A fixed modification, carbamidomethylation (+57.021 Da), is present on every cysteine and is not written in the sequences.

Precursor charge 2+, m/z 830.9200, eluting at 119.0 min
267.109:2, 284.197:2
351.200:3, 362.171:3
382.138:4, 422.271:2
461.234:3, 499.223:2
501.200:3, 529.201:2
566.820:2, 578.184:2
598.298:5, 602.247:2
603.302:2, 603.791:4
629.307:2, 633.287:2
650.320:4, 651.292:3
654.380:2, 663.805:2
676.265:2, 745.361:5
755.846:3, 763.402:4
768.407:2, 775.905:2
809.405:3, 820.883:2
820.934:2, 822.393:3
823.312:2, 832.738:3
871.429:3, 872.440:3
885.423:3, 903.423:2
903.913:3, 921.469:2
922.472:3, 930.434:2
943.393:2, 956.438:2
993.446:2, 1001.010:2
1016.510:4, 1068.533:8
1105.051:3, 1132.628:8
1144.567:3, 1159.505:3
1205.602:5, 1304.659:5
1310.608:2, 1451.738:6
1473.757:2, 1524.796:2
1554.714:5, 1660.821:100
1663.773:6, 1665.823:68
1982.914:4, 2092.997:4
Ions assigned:
1132.628,y9+
566.820,y9++
267.109,b2+
382.138,b3+
529.201,b4+
1159.505,b9+
822.393,parent-NH3++
1660.821,parent+
Leading candidate: HEDFPYQEILLTR
Confidence in the match: very likely
Other possibilities: -
Modifications: none
Molecular formula: C76H113N19O23
Calculated mass: 1659.8257 Da
Mass error: -0.1 ppm
Intensity explained: 35%
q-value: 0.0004
Organism: Escherichia coli
Stretches of unproven order: H1-E2, P5-I9, L10-R13

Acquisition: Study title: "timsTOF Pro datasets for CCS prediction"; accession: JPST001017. In terms of species, the sample is from Escherichia coli. Tryptic digest of Escherichia coli proteins was fractionated by strong cation exchange (SCX) StageTips and measured on a trapped ion mobility instrument. The data serve to test a model that predicts peptide collision cross section (CCS) values. Sample conditions: run type: fraction series; extract: tryptic digest, SCX StageTip fractionation; fraction: SCX fraction 1. Digestion of the proteins employed trypsin. The measurements were made on timsTOF Pro.